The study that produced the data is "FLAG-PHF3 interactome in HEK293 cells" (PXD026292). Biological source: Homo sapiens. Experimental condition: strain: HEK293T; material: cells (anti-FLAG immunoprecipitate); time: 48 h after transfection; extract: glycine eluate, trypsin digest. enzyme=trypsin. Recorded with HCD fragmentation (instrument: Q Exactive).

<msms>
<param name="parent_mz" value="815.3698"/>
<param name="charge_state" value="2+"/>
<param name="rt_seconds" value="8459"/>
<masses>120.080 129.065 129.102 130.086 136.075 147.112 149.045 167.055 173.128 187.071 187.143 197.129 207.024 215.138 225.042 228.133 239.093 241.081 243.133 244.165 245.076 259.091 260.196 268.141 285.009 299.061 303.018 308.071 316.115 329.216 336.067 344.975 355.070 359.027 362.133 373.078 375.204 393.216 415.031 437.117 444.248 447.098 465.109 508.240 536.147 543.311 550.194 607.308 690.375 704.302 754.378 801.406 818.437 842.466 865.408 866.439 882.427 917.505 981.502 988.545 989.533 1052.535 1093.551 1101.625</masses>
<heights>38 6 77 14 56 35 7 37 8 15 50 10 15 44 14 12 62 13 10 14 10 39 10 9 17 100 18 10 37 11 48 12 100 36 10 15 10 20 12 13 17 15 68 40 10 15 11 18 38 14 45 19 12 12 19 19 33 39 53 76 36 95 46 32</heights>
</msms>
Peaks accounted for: 120.080: imm F; 129.102: y1-H2O; 130.086: y1-NH3; 147.112: y1; 207.024: b2; 308.071: a3; 316.115: internal GEE; 329.216: y3-CH4SO; 336.067: b3; 375.204: y3-H2O; 393.216: y3; 437.117: a4; 447.098: b4-H2O; 465.109: b4; 508.240: y4; 543.311: y5-CH4SO; 607.308: y5; 690.375: y6-CH4SO; 754.378: y6; 818.437: y7-CH4SO; 865.408: y7-NH3; 882.427: y7; 917.505: y8-CH4SO; 981.502: y8; 988.545: y9-CH4SO; 1052.535: y9; 1101.625: y10-CH4SO
Possible identities:
1. C[Methylthio]GEEIAVQFVDM[Oxidation]VK (prob. 99%)
Chemical formula: C69H112N16O23S3
Calculated mass: 1628.7248 Da
Precursor mass error: +0.1 ppm
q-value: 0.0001
Source protein: D-3-phosphoglycerate dehydrogenase (PHGDH, O43175)
Location: 295-308
Organism: Homo sapiens
Order not shown by the fragments: C1-G2, M12-V13